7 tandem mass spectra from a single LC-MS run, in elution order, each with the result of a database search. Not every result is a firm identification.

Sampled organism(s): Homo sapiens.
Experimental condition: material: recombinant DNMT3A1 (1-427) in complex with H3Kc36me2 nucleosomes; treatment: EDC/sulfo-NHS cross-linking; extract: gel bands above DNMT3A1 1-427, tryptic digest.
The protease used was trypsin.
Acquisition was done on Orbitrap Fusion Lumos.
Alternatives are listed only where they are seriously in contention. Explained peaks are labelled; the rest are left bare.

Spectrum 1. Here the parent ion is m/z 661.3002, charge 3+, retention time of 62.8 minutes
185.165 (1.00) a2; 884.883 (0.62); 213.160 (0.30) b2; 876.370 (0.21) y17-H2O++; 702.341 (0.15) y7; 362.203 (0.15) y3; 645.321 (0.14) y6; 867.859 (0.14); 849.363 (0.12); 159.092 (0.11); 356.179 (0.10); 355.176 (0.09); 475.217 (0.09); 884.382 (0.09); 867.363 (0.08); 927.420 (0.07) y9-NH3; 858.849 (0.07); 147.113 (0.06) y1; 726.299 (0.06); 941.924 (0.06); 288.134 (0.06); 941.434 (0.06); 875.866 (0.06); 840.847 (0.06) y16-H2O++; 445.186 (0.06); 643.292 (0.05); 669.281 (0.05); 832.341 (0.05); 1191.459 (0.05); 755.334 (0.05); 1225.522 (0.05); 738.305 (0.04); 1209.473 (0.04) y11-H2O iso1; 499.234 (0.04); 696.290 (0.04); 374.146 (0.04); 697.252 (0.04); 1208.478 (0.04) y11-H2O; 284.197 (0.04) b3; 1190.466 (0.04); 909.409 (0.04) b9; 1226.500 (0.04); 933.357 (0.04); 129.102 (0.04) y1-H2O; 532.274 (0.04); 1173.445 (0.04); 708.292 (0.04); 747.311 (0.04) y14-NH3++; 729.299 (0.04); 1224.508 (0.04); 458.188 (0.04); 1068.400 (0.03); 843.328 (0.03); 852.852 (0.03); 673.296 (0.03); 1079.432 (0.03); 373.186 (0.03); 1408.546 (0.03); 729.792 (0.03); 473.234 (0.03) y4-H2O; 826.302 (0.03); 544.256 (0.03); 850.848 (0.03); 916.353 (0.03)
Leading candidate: VIAGMNAVEENQGPGESQK plus an aluminium ion in place of three protons (+23.958 Da), site not determined - 0.90
Protein match: DNA (cytosine-5)-methyltransferase 3A (DNMT3A, Q9Y6K1) | Position in protein: 220-238 | Species: Homo sapiens

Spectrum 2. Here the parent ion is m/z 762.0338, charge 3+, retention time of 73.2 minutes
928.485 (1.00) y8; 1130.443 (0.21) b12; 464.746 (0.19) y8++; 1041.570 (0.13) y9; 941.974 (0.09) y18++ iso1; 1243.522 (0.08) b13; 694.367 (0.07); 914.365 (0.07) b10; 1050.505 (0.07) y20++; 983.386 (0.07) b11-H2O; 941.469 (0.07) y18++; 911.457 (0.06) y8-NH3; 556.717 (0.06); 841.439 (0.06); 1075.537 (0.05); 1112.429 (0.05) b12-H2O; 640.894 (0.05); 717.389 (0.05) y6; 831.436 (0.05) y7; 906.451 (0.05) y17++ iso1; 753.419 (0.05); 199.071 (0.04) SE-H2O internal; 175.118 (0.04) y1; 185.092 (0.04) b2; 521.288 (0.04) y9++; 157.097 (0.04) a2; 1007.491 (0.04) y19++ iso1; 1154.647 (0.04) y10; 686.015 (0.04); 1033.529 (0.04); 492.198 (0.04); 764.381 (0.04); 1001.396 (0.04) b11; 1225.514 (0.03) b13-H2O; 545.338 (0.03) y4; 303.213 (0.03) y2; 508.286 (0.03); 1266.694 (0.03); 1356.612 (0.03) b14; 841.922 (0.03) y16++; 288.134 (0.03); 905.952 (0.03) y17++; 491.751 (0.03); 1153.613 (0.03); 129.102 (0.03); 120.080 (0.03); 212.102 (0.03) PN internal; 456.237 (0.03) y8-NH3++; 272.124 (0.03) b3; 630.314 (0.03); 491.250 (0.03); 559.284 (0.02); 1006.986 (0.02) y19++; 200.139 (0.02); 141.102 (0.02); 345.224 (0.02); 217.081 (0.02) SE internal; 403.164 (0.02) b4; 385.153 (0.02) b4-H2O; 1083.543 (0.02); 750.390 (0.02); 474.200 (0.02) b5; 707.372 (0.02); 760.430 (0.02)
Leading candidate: SPSMAQD(-h2o)SGASELLPNGDLEKR - 0.35 or SPSMAQDS(-h2o)GASELLPNGDLEKR - 0.30 or SPSMAQDSGAS(-h2o)ELLPNGDLEKR - 0.15 or SPSMAQDSGASE(-h2o)LLPNGDLEKR - 0.10
The doubt is over which residue is modified.
Protein match: DNA (cytosine-5)-methyltransferase 3A (DNMT3A, Q9Y6K1) | Position in protein: 75-96 | Species: Homo sapiens

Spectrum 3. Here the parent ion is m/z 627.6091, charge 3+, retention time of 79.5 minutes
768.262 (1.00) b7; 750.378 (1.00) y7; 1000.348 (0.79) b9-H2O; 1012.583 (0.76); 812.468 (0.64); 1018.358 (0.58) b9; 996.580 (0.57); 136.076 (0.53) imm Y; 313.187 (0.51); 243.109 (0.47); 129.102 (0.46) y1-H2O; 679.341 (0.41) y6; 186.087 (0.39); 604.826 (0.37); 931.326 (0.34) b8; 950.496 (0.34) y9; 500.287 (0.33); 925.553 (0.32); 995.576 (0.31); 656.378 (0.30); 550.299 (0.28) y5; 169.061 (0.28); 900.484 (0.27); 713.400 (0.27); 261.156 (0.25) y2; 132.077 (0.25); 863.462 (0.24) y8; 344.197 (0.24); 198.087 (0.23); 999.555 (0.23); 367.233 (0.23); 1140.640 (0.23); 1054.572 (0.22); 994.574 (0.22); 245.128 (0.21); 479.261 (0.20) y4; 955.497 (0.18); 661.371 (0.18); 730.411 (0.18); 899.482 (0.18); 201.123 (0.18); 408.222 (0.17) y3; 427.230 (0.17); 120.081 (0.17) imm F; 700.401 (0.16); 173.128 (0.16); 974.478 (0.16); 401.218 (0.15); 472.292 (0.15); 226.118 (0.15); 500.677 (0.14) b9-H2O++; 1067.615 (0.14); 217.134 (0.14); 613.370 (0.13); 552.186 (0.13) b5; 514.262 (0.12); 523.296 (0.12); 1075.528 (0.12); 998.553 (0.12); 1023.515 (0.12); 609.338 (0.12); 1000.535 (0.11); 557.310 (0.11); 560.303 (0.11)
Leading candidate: HMN(-nh3)ADTDYSIAEAAFNK - 0.70 or another sequence or form - 0.30

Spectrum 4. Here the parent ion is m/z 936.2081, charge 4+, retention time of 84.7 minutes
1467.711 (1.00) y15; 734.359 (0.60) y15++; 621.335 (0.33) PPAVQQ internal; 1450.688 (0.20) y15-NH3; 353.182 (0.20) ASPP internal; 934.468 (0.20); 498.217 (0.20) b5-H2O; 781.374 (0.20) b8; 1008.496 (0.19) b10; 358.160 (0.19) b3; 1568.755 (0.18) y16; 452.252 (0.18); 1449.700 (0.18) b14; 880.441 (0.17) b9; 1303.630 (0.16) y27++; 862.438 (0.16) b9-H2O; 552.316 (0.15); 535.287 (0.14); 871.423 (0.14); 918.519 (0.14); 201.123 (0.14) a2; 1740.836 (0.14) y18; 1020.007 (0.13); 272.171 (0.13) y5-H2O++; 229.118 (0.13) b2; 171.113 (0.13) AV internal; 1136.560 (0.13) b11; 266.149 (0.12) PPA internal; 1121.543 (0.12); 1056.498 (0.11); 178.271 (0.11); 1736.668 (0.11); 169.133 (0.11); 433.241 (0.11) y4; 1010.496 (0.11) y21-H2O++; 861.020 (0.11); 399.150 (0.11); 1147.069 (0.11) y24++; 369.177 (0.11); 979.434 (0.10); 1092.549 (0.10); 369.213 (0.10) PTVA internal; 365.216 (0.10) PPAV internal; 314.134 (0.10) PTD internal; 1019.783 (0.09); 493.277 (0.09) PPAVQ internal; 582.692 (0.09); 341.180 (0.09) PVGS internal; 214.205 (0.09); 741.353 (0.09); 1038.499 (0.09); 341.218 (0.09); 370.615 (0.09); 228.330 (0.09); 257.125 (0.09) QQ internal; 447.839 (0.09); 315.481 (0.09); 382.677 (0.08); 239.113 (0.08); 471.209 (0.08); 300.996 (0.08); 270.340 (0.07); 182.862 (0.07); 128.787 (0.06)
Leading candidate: VEEASPPAVQQPTDPASPTVATTPE(-h2o)PVGSDAGDKNATK - 0.10 or VEEASPPAVQQPTDPASPTVATTPEPVGSD(-h2o)AGDKNATK - 0.10 or VEEASPPAVQQPTDPASPTVATTPEPVGSDAGD(-h2o)KNATK - 0.10 or VEEASPPAVQQPTDPASPTVATTPEPVGS(-h2o)DAGDKNATK - 0.10 or another sequence or form - 0.60
The doubt is over which residue is modified.

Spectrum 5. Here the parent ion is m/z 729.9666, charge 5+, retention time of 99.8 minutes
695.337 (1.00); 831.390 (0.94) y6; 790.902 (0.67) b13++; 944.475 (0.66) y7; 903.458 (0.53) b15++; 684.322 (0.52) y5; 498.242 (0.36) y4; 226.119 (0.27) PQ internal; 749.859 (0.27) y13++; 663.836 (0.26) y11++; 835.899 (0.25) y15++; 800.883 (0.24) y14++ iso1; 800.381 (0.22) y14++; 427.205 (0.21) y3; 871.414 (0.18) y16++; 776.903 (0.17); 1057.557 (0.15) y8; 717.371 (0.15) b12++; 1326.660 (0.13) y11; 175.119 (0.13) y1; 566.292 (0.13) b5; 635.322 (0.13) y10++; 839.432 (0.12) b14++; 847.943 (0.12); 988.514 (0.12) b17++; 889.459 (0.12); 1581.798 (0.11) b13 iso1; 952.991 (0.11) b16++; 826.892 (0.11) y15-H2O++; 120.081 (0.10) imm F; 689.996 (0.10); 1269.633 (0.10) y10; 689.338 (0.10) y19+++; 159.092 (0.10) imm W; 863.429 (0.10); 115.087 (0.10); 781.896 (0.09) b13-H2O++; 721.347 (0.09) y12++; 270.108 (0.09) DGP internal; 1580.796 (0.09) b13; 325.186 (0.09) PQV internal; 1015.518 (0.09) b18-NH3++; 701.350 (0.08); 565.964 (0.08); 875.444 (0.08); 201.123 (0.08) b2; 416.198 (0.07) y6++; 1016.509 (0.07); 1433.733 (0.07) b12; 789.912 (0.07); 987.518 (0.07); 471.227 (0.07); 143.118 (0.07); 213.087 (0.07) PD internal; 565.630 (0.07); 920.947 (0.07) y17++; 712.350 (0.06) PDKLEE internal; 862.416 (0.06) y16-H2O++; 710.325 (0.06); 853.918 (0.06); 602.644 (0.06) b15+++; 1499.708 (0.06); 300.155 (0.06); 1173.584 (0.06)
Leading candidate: VTVEHPDKLEEK(fo)FPQVAATGDGPDIIFWAHDR - 0.80 or VTVEHPDK(fo)LEEKFPQVAATGDGPDIIFWAHDR - 0.05
The doubt is over which residue is modified.
Protein match: Maltose/maltodextrin-binding periplasmic protein (malE, P0AEX9) | Position in protein: 61-92 | Species: Escherichia coli

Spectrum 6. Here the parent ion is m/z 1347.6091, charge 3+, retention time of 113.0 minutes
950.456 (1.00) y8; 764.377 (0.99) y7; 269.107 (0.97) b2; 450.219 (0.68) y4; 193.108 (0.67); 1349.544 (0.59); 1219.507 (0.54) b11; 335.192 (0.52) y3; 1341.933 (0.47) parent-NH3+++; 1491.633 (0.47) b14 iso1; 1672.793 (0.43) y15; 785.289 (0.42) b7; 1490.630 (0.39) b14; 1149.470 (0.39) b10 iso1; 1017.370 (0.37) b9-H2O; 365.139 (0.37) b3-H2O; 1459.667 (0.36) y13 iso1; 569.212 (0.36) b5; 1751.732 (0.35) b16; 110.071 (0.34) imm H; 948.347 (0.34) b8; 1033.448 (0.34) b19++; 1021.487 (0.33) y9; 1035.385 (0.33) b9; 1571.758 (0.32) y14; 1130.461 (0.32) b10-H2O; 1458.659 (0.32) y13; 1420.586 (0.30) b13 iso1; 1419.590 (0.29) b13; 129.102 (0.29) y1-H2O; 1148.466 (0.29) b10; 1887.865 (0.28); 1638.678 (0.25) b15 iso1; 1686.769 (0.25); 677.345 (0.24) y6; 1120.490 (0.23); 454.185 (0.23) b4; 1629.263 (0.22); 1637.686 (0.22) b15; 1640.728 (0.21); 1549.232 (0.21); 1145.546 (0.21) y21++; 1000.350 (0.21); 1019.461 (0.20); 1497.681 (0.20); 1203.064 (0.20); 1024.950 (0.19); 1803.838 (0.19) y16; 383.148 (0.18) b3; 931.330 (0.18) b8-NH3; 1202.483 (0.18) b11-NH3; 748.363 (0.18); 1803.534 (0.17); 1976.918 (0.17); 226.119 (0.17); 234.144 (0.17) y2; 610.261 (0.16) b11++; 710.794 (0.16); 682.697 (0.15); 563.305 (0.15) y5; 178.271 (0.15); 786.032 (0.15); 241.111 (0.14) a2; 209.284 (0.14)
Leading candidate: HMNADTDYSIAEAAFNKGETAMTIN(-nh3)GPWAWSNIDTSK - 0.70 or another sequence or form - 0.30

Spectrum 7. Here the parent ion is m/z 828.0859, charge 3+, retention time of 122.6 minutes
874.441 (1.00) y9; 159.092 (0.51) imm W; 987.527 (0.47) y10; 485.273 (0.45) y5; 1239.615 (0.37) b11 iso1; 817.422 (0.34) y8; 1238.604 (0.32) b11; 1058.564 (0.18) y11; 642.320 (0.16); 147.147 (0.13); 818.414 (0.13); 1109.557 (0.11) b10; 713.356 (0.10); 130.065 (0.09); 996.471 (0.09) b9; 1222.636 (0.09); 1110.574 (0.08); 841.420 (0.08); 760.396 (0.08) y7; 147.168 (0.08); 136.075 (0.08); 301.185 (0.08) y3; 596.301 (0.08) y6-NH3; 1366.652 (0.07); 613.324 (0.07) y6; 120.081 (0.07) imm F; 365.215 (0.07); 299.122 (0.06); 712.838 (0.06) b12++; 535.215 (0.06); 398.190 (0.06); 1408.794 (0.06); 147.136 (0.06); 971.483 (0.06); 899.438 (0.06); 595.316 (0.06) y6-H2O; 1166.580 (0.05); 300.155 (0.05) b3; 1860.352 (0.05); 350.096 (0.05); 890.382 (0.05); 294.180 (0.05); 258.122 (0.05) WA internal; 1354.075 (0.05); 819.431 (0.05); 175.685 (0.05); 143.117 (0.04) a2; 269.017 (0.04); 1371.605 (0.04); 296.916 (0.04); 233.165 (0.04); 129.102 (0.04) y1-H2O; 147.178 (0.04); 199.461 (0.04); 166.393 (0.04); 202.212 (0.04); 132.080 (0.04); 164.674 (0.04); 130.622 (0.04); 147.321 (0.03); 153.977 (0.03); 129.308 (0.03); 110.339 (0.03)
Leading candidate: AVEVQN(-nh3)KPM(ox)IEWALGGFQPSGPK - 0.45 or AVEVQ(-nh3)NKPM(ox)IEWALGGFQPSGPK - 0.30 or another sequence or form - 0.25
The doubt is over which residue is modified.